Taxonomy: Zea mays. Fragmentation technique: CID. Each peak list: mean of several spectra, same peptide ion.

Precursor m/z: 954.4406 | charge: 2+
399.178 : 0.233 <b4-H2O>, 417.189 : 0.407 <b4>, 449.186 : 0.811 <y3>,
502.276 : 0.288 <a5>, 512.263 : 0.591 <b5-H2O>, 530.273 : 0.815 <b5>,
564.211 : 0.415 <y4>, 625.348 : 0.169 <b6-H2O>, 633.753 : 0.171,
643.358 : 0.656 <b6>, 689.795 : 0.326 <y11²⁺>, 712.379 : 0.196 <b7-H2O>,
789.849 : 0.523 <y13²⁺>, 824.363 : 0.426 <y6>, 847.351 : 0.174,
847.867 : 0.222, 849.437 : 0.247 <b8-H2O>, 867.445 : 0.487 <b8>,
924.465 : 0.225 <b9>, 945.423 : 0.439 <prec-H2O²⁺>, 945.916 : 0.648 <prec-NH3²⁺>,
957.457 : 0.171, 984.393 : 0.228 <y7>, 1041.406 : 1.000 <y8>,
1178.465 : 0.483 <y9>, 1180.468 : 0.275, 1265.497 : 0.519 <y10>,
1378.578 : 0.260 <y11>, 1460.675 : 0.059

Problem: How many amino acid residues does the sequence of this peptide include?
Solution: Its length is 16 residues.

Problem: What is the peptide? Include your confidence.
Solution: {"ITDSIISHGC(cam)FLDNC(cam)R": "near certain"}

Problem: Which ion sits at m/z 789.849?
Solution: The peak at m/z 789.849 is the ion y13²⁺, which here means the last 13 residues (SIISHGCFLDNCR), charge 2+.

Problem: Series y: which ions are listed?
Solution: y3, y4, y6, y7, y8, y9, y10, y11 and y13.

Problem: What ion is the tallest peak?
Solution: Ion: y8. m/z: 1041.406. Corresponds to the last 8 residues (GCFLDNCR), charge 1+.